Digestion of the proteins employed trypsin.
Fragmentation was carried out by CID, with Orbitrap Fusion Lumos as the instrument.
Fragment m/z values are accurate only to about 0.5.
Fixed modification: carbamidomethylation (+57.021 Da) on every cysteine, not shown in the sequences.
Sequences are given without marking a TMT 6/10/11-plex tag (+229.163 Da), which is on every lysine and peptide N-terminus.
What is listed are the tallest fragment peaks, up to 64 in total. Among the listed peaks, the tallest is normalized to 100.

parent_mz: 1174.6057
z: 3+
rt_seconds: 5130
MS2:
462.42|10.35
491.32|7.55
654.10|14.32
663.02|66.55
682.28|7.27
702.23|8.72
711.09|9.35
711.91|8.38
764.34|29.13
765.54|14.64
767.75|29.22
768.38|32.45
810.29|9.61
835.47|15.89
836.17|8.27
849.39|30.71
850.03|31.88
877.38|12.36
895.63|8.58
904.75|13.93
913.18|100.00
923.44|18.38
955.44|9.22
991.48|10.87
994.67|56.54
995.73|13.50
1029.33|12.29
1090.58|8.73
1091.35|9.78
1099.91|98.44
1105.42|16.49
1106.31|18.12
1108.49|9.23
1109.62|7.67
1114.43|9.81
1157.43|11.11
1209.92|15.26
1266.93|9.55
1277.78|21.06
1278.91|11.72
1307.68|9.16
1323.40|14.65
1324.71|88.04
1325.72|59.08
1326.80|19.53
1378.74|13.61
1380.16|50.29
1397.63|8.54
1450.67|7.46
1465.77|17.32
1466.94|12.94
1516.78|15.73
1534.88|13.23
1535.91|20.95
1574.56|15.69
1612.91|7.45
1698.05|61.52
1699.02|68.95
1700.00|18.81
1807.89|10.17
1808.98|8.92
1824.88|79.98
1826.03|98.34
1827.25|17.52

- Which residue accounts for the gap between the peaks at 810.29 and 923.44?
  The peaks are 113.15 apart, matching leucine or isoleucine (L/I) with residue mass 113.08.

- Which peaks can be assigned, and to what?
  y2: 491.32
y4: 764.34
y5: 877.38
y6: 991.48
y7: 1105.42
y9: 1277.78
y10: 1378.74
y11: 1465.77
y12: 1612.91
y14: 1824.88
y14(2+): 913.18
y17(2+): 1099.91
y18(2+): 1157.43
b4: 682.28
b5: 810.29
b6: 923.44
b6(2+): 462.42
b8: 1108.49
b10: 1324.71
b10(2+): 663.02
b12: 1534.88
b12(2+): 768.38
b13: 1698.05
b13(2+): 849.39
b15(2+): 955.44
b16(2+): 1029.33
b22(2+): 1323.40
b23(2+): 1380.16
y14-NH3: 1807.89
b10-NH3: 1307.68
b24-H2O(2+): 1450.67
a6: 895.63
y15(2+) or b7: 994.67
b8-H2O or y17-H2O(2+): 1090.58
y4+i: 765.54
b8+i: 1109.62
y9+i: 1278.91
b10+i: 1325.72
y11+i: 1466.94
b13+i: 1699.02
y14-NH3+i: 1808.98
y14+i: 1826.03

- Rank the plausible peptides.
  THTLQLANTDPLYPDFSTTANNICIDK - 99%

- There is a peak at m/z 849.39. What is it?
  m/z 849.39 is due to b13(2+), that is, the first 13 residues (THTLQLANTDPLY), charge 2+.

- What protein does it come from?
  N-acetylgalactosamine kinase (Galk2, Q68FH4), residues 76 to 102.

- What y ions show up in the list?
  y2, y4, y5, y6, y7, y9, y10, y11, y12, y14, y17 and y18.

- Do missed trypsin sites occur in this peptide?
  No site was missed.